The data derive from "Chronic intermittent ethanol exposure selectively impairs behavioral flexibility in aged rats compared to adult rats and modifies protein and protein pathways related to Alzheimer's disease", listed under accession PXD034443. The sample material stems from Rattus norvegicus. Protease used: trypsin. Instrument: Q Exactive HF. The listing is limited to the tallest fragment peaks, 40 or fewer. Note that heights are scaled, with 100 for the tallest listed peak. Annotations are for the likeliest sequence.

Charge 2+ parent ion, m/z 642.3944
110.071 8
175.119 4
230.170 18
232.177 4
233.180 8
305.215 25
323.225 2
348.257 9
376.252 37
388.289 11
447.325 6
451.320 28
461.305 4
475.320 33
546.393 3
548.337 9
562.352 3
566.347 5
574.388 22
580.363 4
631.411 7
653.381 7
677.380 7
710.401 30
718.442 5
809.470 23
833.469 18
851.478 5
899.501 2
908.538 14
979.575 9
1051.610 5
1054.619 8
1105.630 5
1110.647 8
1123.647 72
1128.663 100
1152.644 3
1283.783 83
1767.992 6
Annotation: y1 451.320 | y2 566.347 | y3 653.381 | y4 710.401 | y5 809.470 | y6 908.538 | b1 376.252 | b2 475.320 | b3 574.388 | b4 631.411 | b5 718.442 | b6 833.469 | y2-18 548.337 | a1 348.257 | a2 447.325 | a3 546.393 | prec 1283.783 | tag ion 305.215
Peptide call: (+304.21)-AVVGSDK(+304.21)
Confidence: confident
Close rivals: nothing close
Formula: C44[13C]14H100N10[15N]4O17
Explained intensity: 55%
Cleavage: one end was not made by the enzyme